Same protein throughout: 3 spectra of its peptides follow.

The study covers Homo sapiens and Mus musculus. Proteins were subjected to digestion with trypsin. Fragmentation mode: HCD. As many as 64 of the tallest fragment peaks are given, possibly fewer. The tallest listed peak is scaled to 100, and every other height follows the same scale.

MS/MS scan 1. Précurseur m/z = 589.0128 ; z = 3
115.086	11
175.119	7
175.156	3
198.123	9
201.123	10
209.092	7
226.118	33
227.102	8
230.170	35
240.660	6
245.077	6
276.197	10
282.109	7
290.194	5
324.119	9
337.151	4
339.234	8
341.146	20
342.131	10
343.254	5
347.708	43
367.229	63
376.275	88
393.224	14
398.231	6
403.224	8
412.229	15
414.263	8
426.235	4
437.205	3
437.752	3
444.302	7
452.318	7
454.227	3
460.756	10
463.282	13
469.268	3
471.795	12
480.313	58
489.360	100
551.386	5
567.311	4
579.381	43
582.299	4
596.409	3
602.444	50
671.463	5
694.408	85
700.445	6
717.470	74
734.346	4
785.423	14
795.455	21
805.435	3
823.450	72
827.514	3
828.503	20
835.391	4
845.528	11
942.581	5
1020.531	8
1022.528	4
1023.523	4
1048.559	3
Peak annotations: 376.275 (y(1)); 489.360 (y(2)); 602.444 (y(3)); 717.470 (y(4)); 845.528 (y(5)); 942.581 (y(6)); 471.795 (y(6)^2); 367.229 (b(1)); 480.313 (b(2)); 240.660 (b(2)^2); 579.381 (b(3)); 290.194 (b(3)^2); 694.408 (b(4)); 347.708 (b(4)^2); 823.450 (b(5)); 412.229 (b(5)^2); 460.756 (b(6)^2); 1048.559 (b(7)); 582.299 (b(8)^2); 700.445 (y(4)-17); 828.503 (y(5)-17); 463.282 (y(6)-17^2); 805.435 (b(5)-18); 403.224 (b(5)-18^2); 339.234 (a(1)); 452.318 (a(2)); 551.386 (a(3)); 795.455 (a(5)); 198.123 (internal-PQ-28); 209.092 (internal-EP-18); 226.118 (internal-PQ); 227.102 (internal-EP); 245.077 (internal-DE); 324.119 (internal-DEP-18); 341.146 (internal-PQN[+0.9840]); 342.131 (internal-DEP); 454.227 (internal-PQN[+0.9840]L); 567.311 (internal-PQN[+0.9840]LI); 230.170 (tag ion)
First choice: [+229.1629]-HLVDEPQN[+0.9840]LIK[+229.1629] [near certain, 99%]

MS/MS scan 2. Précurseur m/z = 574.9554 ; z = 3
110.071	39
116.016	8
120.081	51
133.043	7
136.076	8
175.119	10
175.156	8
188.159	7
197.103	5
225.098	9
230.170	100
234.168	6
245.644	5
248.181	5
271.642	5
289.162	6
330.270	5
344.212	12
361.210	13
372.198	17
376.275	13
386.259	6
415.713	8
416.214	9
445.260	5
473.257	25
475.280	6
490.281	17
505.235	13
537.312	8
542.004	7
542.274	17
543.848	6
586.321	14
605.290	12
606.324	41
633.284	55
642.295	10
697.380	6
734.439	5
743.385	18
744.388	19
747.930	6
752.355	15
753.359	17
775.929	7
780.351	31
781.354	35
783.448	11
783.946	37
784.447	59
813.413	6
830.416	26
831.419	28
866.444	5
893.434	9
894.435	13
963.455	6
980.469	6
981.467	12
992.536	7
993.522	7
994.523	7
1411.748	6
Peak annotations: 606.324 (y(3)); 743.385 (y(4)); 372.198 (y(4)^2); 830.416 (y(5)); 415.713 (y(5)^2); 344.212 (b(1)); 473.257 (b(2)); 633.284 (b(3)); 780.351 (b(4)); 893.434 (b(5)); 980.469 (b(6)); 445.260 (a(2)); 605.290 (a(3)); 752.355 (a(4)); 697.380 (internal-SHK[+229.1629]D); 110.071 (imm H); 120.081 (imm F); 133.043 (imm C(cam)); 230.170 (tag ion)
First choice: [+229.1629]-NEC[+57.0215]FLSHK[+229.1629]DD [near certain, 99%]

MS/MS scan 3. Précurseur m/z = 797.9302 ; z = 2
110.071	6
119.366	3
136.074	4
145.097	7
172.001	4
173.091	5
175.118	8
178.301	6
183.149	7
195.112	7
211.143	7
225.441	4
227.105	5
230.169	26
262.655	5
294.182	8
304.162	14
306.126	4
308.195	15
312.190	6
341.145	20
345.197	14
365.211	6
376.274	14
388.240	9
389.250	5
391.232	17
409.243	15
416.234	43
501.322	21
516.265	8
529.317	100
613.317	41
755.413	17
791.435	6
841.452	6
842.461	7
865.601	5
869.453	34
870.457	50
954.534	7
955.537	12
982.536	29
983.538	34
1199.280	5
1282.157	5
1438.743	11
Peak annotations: 306.126 (y(3)); 516.265 (y(5)); 613.317 (y(6)); 345.197 (b(1)); 416.234 (b(2)); 529.317 (b(3)); 755.413 (b(5)); 869.453 (b(6)); 982.536 (b(7)); 388.240 (a(2)); 501.322 (a(3)); 145.097 (internal-TA-28); 173.091 (internal-TA); 183.149 (internal-IP-28); 195.112 (internal-PP); 211.143 (internal-IP); 294.182 (internal-PLT-18); 308.195 (internal-LPP); 312.190 (internal-PLT); 341.145 (internal-PEN); 409.243 (internal-PPLT); 230.169 (tag ion); 983.538 (b(7) isotope)
First choice: [+229.1629]-DAIPENLPPLTAD [near certain, 99%]

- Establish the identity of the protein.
  Albumin (ALB, P02769, Bos taurus).

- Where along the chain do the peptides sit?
  NECFLSHKDD (123-132), DAIPENLPPLTAD (319-331), HLVDEPQNLIK (402-412).

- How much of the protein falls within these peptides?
  The sequence coverage is 34 of 607 residues, equal to 6%.